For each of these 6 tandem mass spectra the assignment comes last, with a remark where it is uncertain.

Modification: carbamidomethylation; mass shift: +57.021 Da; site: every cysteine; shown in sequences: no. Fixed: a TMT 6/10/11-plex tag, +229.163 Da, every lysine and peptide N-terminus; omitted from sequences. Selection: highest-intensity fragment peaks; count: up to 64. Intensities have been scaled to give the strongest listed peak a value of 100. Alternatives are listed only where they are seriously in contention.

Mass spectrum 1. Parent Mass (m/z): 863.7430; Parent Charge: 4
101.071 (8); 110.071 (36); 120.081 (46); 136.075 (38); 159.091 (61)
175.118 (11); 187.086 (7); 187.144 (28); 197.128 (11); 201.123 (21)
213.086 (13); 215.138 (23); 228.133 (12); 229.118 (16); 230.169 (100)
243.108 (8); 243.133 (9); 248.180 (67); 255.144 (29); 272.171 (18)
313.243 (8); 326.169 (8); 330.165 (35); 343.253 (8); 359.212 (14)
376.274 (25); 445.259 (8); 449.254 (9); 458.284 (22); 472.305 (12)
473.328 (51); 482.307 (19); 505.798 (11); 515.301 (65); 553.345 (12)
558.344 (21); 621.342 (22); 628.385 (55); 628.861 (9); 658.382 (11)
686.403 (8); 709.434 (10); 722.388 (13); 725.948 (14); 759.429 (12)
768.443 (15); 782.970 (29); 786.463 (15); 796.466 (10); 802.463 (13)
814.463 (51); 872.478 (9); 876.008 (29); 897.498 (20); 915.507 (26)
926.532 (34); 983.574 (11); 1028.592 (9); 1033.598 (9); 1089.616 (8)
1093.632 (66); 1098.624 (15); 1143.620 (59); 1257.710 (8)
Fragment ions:
| m/z | ion |
|---|---|
| 175.12 | y(1) +R |
| 272.17 | y(2) +P |
| 482.31 | y(4) +PL |
| 553.35 | y(5) +A |
| 709.43 | y(7) +GV |
| 796.47 | y(8) +S |
| 1093.63 | y(11) +PSL |
| 725.95 | y(12)++ +K |
| 782.97 | y(13)++ +N |
| 876.01 | y(14)++ +W |
| 926.53 | y(15)++ +T |
| 1033.60 | y(17)++ +TL |
| 343.25 | b(1) +L |
| 515.30 | b(3) +GD |
| 628.39 | b(4) +L |
| 814.46 | b(5) +W |
| 915.51 | b(6) +T |
| 1028.59 | b(7) +L |
| 1143.62 | b(8) +D |
| 255.14 | y(2)-NH3 |
| 1089.62 | y(18)-NH3++ |
| 897.50 | b(6)-H2O |
| 786.46 | a(5) |
| 187.14 | int(TL-CO) |
| 197.13 | int(TL-H2O) |
| 201.12 | int(SL) |
| 215.14 | int(TL) |
| 228.13 | int(GVA) |
| 229.12 | int(DL) |
| 243.13 | int(IE) |
| 330.17 | int(TLD) |
| 472.31 | int(NK) |
| 658.38 | int(WNK) |
| 759.43 | int(TWNK) |
| 159.09 | Imm-W |
| 230.17 | intact tag |
Best hit: LGDLWTLDIETLTWNKPSLSGVAPLPR via the M+1 peak - 0.99
Calculated monoisotopic mass: 3449.9328 Da; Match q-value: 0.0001; Species: Mus musculus

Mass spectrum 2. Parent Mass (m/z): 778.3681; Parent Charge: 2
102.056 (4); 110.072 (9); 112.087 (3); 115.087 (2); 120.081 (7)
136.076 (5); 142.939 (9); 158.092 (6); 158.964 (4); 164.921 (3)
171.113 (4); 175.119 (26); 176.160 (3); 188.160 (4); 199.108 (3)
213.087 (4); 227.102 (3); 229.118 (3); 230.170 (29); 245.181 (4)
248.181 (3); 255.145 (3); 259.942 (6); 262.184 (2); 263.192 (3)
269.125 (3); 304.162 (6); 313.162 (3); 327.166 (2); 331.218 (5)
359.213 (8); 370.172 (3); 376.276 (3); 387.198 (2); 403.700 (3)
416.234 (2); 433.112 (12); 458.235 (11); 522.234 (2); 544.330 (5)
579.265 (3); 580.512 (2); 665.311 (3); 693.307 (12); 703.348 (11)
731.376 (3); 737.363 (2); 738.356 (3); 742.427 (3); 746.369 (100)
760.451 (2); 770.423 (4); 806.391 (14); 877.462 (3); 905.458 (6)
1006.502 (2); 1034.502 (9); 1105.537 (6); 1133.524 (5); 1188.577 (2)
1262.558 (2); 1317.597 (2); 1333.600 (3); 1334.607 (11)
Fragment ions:
| m/z | ion |
|---|---|
| 175.12 | y(1) +R |
| 304.16 | y(2) +E |
| 522.23 | y(4) +AM[+15.9949] |
| 359.21 | b(1) +E |
| 416.23 | b(2) +G |
| 579.27 | b(3) +M[+31.9898] |
| 693.31 | b(4) +N |
| 806.39 | b(5) +I |
| 905.46 | b(6) +V |
| 1034.50 | b(7) +E |
| 1105.54 | b(8) +A |
| 158.09 | y(1)-NH3 |
| 387.20 | y(3)-CH4SO |
| 458.24 | y(4)-CH4SO |
| 1133.52 | y(10)-CH4SO |
| 1188.58 | b(9)-CH4SO |
| 331.22 | a(1) |
| 665.31 | a(4) |
| 877.46 | a(6) |
| 1006.50 | a(7) |
| 746.37 | parent-CH4SO++ |
| 102.06 | Imm-E |
| 112.09 | Imm-R-NH3 |
| 230.17 | intact tag |
Best hit: EGM[+31.9898]NIVEAM[+15.9949]ER - 0.90
Calculated monoisotopic mass: 1554.7221 Da; Precursor mass error: -0.3 ppm; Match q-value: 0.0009; Species: Mus musculus

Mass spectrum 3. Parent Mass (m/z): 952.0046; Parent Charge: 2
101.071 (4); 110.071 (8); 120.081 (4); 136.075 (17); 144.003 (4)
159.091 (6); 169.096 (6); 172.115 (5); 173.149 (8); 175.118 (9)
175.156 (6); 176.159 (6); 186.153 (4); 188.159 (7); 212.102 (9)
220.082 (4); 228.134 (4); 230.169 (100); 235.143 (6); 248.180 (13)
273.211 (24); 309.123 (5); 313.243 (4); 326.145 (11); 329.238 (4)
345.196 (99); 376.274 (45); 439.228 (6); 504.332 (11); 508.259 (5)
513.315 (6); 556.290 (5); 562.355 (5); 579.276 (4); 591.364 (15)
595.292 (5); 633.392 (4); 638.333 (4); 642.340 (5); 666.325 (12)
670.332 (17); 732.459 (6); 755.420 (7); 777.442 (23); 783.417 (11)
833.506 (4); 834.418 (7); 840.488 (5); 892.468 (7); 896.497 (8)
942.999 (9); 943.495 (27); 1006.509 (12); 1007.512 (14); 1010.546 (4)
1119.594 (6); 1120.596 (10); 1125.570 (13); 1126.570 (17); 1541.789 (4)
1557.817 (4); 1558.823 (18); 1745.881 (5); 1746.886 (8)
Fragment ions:
| m/z | ion |
|---|---|
| 376.27 | y(1) +K |
| 504.33 | y(2) +Q |
| 591.36 | y(3) +S |
| 777.44 | y(4) +W |
| 892.47 | y(5) +D |
| 1006.51 | y(6) +N |
| 1119.59 | y(7) +L |
| 1557.82 | y(11) |
| 345.20 | b(1) +D |
| 556.29 | b(3) +PN |
| 670.33 | b(4) +N |
| 783.42 | b(5) +L |
| 896.50 | b(6) +L |
| 1010.55 | b(7) +N |
| 1125.57 | b(8) +D |
| 642.34 | a(4) |
| 755.42 | a(5) |
| 943.00 | parent-NH3++ |
| 326.15 | int(PNN) |
| 439.23 | int(PNNL) |
| 101.07 | Imm-Q |
| 159.09 | Imm-W |
| 230.17 | intact tag |
| 943.50 | parent-NH3++ isotope |
| 1007.51 | y(6) isotope |
| 1120.60 | y(7) isotope |
| 1126.57 | b(8) isotope |
| 1558.82 | y(11) isotope |
Best hit: DPNNLLNDWSQK via the M+1 peak - 0.90
Calculated monoisotopic mass: 1901.0049 Da; Species: Mus musculus

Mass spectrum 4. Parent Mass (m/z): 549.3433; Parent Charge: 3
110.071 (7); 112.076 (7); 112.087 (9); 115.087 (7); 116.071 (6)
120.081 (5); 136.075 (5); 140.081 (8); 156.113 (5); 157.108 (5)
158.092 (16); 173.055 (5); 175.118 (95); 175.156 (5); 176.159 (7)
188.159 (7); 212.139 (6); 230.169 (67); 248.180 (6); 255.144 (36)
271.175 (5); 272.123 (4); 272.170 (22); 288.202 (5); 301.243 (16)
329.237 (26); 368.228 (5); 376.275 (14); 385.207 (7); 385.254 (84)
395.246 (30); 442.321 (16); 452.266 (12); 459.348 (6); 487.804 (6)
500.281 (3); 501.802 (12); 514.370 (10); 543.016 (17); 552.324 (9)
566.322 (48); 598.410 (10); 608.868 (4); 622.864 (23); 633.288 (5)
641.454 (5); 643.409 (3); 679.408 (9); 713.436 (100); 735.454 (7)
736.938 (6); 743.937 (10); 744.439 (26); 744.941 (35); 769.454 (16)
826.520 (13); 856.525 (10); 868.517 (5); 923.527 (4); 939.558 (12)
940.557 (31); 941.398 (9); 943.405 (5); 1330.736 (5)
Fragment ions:
| m/z | ion |
|---|---|
| 175.12 | y(1) +R |
| 288.20 | y(2) +L |
| 514.37 | y(4) +LI |
| 643.41 | y(5) +E |
| 856.53 | y(7) +NV |
| 395.25 | b(3)++ +SKD |
| 452.27 | b(4)++ +N |
| 501.80 | b(5)++ +V |
| 566.32 | b(6)++ +E |
| 622.86 | b(7)++ +L |
| 679.41 | b(8)++ +I |
| 157.11 | y(1)-H2O |
| 158.09 | y(1)-NH3 |
| 271.18 | y(2)-NH3 |
| 112.09 | Imm-R-NH3 |
| 230.17 | intact tag |
Best hit: SKDNVELILR via the M+1 peak - 0.90
Calculated monoisotopic mass: 1643.9976 Da; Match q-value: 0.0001; Species: Mus musculus

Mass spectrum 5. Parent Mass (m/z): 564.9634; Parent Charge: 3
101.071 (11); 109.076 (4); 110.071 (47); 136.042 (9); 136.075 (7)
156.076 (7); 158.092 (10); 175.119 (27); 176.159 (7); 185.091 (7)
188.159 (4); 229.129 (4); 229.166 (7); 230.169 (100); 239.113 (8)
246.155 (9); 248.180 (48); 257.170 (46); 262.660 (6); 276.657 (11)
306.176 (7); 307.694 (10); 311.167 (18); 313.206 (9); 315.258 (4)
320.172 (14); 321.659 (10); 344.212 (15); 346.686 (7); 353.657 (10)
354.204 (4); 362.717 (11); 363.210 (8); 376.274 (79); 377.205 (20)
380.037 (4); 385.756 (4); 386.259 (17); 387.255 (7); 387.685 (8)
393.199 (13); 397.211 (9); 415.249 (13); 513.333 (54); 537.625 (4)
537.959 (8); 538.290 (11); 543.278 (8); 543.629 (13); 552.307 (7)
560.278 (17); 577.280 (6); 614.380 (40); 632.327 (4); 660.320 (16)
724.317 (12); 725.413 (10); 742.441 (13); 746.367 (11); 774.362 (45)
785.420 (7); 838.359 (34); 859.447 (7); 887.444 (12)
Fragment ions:
| m/z | ion |
|---|---|
| 376.27 | y(1) +K |
| 513.33 | y(2) +H |
| 257.17 | y(2)++ |
| 614.38 | y(3) +T |
| 307.69 | y(3)++ |
| 742.44 | y(4) +Q |
| 377.21 | b(1) +M[+15.9949] |
| 724.32 | b(4) +PSM[+31.9898] |
| 838.36 | b(5) +N |
| 725.41 | y(4)-NH3 |
| 362.72 | y(4)-H2O++ |
| 363.21 | y(4)-NH3++ |
| 543.28 | b(3)-H2O |
| 660.32 | b(4)-CH4SO |
| 774.36 | b(5)-CH4SO |
| 887.44 | b(6)-CH4SO |
| 543.63 | parent-CH4SO+++ |
| 101.07 | Imm-Q |
| 110.07 | Imm-H |
| 230.17 | intact tag |
Best hit: M[+15.9949]PSM[+31.9898]NIQTHK - 0.90
Calculated monoisotopic mass: 1691.8741 Da; Precursor mass error: -3.4 ppm; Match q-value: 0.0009; Species: Mus musculus

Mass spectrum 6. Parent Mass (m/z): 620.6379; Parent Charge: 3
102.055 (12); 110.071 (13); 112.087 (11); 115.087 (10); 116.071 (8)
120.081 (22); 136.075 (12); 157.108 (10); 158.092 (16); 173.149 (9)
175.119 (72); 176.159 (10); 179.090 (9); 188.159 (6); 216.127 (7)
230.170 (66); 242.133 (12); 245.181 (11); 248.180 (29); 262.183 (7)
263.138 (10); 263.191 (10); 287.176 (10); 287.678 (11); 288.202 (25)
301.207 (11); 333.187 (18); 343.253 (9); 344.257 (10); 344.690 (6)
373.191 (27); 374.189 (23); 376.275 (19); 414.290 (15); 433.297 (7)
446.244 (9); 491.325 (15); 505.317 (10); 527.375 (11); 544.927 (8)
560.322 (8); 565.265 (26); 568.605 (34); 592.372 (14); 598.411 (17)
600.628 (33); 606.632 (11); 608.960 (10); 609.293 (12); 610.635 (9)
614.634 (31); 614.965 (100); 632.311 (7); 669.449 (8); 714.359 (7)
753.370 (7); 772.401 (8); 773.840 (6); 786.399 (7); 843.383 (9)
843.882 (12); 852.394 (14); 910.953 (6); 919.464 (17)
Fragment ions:
| m/z | ion |
|---|---|
| 175.12 | y(1) +R |
| 333.19 | y(3) +SA |
| 565.27 | y(9)++ |
| 446.24 | b(2) +SE |
| 632.31 | b(8)++ |
| 157.11 | y(1)-H2O |
| 158.09 | y(1)-NH3 |
| 714.36 | b(4)-NH3 |
| 614.63 | parent-H2O+++ |
| 614.97 | parent-NH3+++ |
| 102.06 | Imm-E |
| 112.09 | Imm-R-NH3 |
| 120.08 | Imm-F |
| 230.17 | intact tag |
Best hit: SEREFQEQLESAR + a sodium ion in place of a proton (+21.982 Da) (site open) - 0.40

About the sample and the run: This sample is of Mus musculus origin. Conditions of this sample: material: CD4+ T cell blasts; extract: streptavidin affinity purification; mixed: p110δ-AviTag vs control pull-down, unstimulated vs TCR-stimulated. Enzyme used for proteolysis: trypsin. Spectra from Q Exactive Plus, fragmentation method HCD.